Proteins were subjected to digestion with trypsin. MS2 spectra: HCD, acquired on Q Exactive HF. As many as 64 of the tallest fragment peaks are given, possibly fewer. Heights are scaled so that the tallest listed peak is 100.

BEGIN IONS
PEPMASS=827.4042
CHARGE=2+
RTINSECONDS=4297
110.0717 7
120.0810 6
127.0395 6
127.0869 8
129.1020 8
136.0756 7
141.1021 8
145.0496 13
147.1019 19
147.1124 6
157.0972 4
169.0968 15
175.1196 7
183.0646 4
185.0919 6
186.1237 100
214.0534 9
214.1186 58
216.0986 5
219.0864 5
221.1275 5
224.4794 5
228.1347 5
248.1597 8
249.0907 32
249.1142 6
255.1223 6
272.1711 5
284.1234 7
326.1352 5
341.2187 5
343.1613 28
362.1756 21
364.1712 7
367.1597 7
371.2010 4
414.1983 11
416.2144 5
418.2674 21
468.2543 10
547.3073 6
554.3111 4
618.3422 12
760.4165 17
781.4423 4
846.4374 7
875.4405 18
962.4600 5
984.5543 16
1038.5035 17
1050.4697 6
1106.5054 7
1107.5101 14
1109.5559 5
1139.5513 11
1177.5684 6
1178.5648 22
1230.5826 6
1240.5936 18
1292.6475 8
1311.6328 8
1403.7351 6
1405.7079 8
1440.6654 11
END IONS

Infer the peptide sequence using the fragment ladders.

Neutral mass 1652.794 Da (precursor m/z 827.4042, 2+).

y series, reading in from the C-terminus, initial value water plus a proton (19.018):
y1 147.1124: +128.0946 = K
y2 248.1597: +101.0473 = T
y4 418.2674: +170.1077 = possibly A + V, or G + L/I
y5 547.3073: +129.0399 = E
y6 618.3422: +71.0349 = A
y8 760.4165: +142.0743 = perhaps A + A
y9 875.4405: +115.0240 = D
y10 1038.5035: +163.0630 = Y
y11 1139.5513: +101.0478 = T
y12 1240.5936: +101.0423 = T
y13 1311.6328: +71.0392 = A
y14 1440.6654: +129.0326 = E
Intact peptide (MH+) less the final y ion: 213.14 = possibly G + R

Take a proton (1.007) as the start and read the b series from the N-terminus:
b2 214.1186: +213.1113 = possibly G + R, or N + V
b3 343.1613: +129.0427 = E
b4 414.1983: +71.0370 = A
b? 1107.5101: +693.3118 = a gap (residues unknown)

These singly charged ions give only part of the sequence: [gap 213.1113]EATTYD[gap 142.0743]AE[gap 170.1077]TK.

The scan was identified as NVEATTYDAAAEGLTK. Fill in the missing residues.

- NV: calculated 213.111, observed 213.1113
- AA: calculated 142.074, observed 142.0743
- GL: calculated 170.106, observed 170.1077
Its calculated mass is 1652.789 Da, and the precursor gives 1652.794.

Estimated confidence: secure
Ions assigned:
129.1020: y1-H2O
136.0756: imm. Y
147.1124: y1
186.1237: a2
214.1186: b2
248.1597: y2
326.1352: b3-NH3
343.1613: b3
414.1983: b4
418.2674: y4
547.3073: y5
618.3422: y6
760.4165: y8
875.4405: y9
1038.5035: y10
1107.5101: b11
1139.5513: y11
1240.5936: y12
1311.6328: y13
1440.6654: y14